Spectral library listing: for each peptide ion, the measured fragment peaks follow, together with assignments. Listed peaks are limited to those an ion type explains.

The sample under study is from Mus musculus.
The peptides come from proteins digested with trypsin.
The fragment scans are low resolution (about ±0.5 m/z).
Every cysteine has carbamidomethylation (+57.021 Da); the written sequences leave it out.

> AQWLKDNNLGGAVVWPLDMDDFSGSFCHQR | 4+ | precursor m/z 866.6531
mz 159.1 | i 100 | ann Imm-W
mz 175.1 | i 18 | ann y1
mz 183.1 | i 74 | ann b2-17
mz 200.1 | i 85 | ann b2
mz 303.3 | i 26 | ann y2
mz 386.2 | i 39 | ann b3
mz 387.1 | i 14 | ann b3 isotope
mz 440.3 | i 18 | ann y3
mz 471.4 | i 11 | ann a4
mz 499.3 | i 21 | ann b4
mz 542.3 | i 15 | ann b9^2+
mz 599.4 | i 19 | ann b11^2+ or a5
mz 600.3 | i 36 | ann y4
mz 620.8 | i 13 | ann y10^2+
mz 634.8 | i 12 | ann b12^2+
mz 747.3 | i 17 | ann y5
mz 801.3 | i 17 | ann y13^2+
mz 834.4 | i 22 | ann y6
mz 856.4 | i 13 | ann b7
mz 891.5 | i 40 | ann y7
mz 892.5 | i 17 | ann y7 isotope
mz 906.4 | i 80 | ann y15^2+
mz 970.5 | i 41 | ann b8
mz 971.5 | i 26 | ann b8 isotope
mz 978.5 | i 53 | ann y8
mz 979.4 | i 31 | ann y8 isotope
mz 999.9 | i 64 | ann y16^2+
mz 1125.5 | i 36 | ann y9
mz 1126.5 | i 26 | ann y9 isotope
mz 1240.6 | i 36 | ann y10
mz 1241.6 | i 26 | ann y10 isotope
mz 1268.7 | i 15 | ann b12
mz 1355.5 | i 31 | ann y11
mz 1356.5 | i 27 | ann y11 isotope
mz 1486.6 | i 22 | ann y12
mz 1487.6 | i 20 | ann y12 isotope
mz 1601.7 | i 20 | ann y13
mz 1602.6 | i 22 | ann y13 isotope
mz 1811.8 | i 28 | ann y15
mz 1812.7 | i 31 | ann y15 isotope
Estimated confidence: 99%

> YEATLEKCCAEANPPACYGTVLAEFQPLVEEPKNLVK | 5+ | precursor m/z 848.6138
mz 147.1 | i 11 | ann y1
mz 265.2 | i 43 | ann a2
mz 293.1 | i 46 | ann b2
mz 364.2 | i 12 | ann b3
mz 465.2 | i 9 | ann b4
mz 561.3 | i 7 | ann b5-17
mz 633.4 | i 46 | ann y11^2+
mz 678.4 | i 9 | ann b11^2+
mz 689.4 | i 11 | ann b6-18
mz 698.5 | i 36 | ann y6
mz 699.4 | i 8 | ann y6 isotope
mz 707.4 | i 10 | ann b6
mz 770.9 | i 23 | ann b13^2+ or y13^2+
mz 818.5 | i 8 | ann b7-17
mz 827.5 | i 15 | ann y7
mz 835.4 | i 15 | ann b7
mz 835.9 | i 17 | ann y22^3+ or y14^2+
mz 871.0 | i 24 | ann y15^2+
mz 927.6 | i 26 | ann y16^2+
mz 956.6 | i 26 | ann y8
mz 957.6 | i 19 | ann y8 isotope
mz 977.5 | i 12 | ann b8-18 or y17^2+
mz 1055.6 | i 20 | ann y9
mz 1168.7 | i 7 | ann y10
mz 1226.6 | i 8 | ann b10
mz 1265.8 | i 100 | ann y11
mz 1266.8 | i 94 | ann y11 isotope
mz 1355.6 | i 7 | ann b11
mz 1426.6 | i 8 | ann b12
mz 1523.6 | i 8 | ann b13-17
mz 1524.7 | i 8 | ann b13-17 isotope
mz 1540.7 | i 36 | ann b13
mz 1541.7 | i 36 | ann b13 isotope
Estimated confidence: 99%

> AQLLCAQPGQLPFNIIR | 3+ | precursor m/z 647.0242
mz 172.1 | i 13 | ann a2
mz 175.1 | i 11 | ann y1
mz 183.1 | i 13 | ann b2-17
mz 200.1 | i 34 | ann b2
mz 288.2 | i 4 | ann y2
mz 313.2 | i 25 | ann b3
mz 426.2 | i 10 | ann b4
mz 515.4 | i 9 | ann y4
mz 657.4 | i 4 | ann b6
mz 662.3 | i 5 | ann y5
mz 759.4 | i 100 | ann y6
mz 785.4 | i 10 | ann b7
mz 872.5 | i 13 | ann y7
mz 873.4 | i 7 | ann y7 isotope
mz 1000.6 | i 6 | ann y8
mz 1057.6 | i 6 | ann y9
mz 1154.7 | i 26 | ann y10
mz 1155.8 | i 23 | ann y10 isotope
Estimated confidence: 99%

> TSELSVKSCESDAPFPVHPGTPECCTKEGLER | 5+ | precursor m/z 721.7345
mz 161.1 | i 55 | ann a2
mz 171.1 | i 35 | ann b2-18
mz 175.1 | i 14 | ann y1
mz 189.1 | i 51 | ann b2
mz 300.2 | i 41 | ann b3-18
mz 318.1 | i 26 | ann b3
mz 413.2 | i 8 | ann b4-18
mz 431.2 | i 9 | ann b4
mz 474.3 | i 20 | ann y4
mz 603.4 | i 22 | ann y5
mz 656.6 | i 75 | ann y17^3+
mz 731.5 | i 18 | ann y6
mz 817.4 | i 100 | ann y14^2+
mz 828.8 | i 8 | ann y22^3+
mz 832.4 | i 11 | ann y7 or b8
mz 885.9 | i 14 | ann y15^2+
mz 984.5 | i 45 | ann y17^2+
mz 992.5 | i 10 | ann y8 or b9
mz 1106.5 | i 19 | ann y19^2+
mz 1152.6 | i 10 | ann y9
mz 1378.7 | i 14 | ann y11
mz 1379.7 | i 12 | ann y11 isotope
mz 1633.7 | i 14 | ann y14
mz 1634.7 | i 15 | ann y14 isotope
Estimated confidence: 99%

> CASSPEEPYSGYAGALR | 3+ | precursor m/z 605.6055
mz 136.2 | i 19 | ann Imm-Y
mz 157.1 | i 6 | ann y1-18
mz 175.1 | i 24 | ann y1
mz 204.1 | i 17 | ann a2
mz 232.1 | i 15 | ann b2
mz 288.2 | i 4 | ann y2
mz 301.1 | i 8 | ann b3-18
mz 319.2 | i 10 | ann b3
mz 359.2 | i 6 | ann y3
mz 388.1 | i 22 | ann b4-18
mz 389.1 | i 8 | ann b4-18 isotope
mz 406.2 | i 11 | ann b4
mz 416.2 | i 38 | ann y4
mz 417.2 | i 12 | ann y4 isotope
mz 487.2 | i 47 | ann y5
mz 488.3 | i 13 | ann y5 isotope
mz 503.2 | i 6 | ann b5
mz 527.9 | i 9 | ann y10^2+
mz 614.2 | i 6 | ann b6-18
mz 632.2 | i 12 | ann b6
mz 633.2 | i 5 | ann b6 isotope
mz 650.3 | i 17 | ann y6
mz 707.3 | i 56 | ann y7
mz 708.3 | i 34 | ann y7 isotope
mz 743.2 | i 14 | ann b7-18
mz 761.2 | i 20 | ann b7
mz 762.2 | i 11 | ann b7 isotope
mz 794.4 | i 100 | ann y8
mz 795.4 | i 53 | ann y8 isotope
mz 957.5 | i 32 | ann y9
mz 958.4 | i 25 | ann y9 isotope
mz 1054.5 | i 29 | ann y10
Estimated confidence: 99%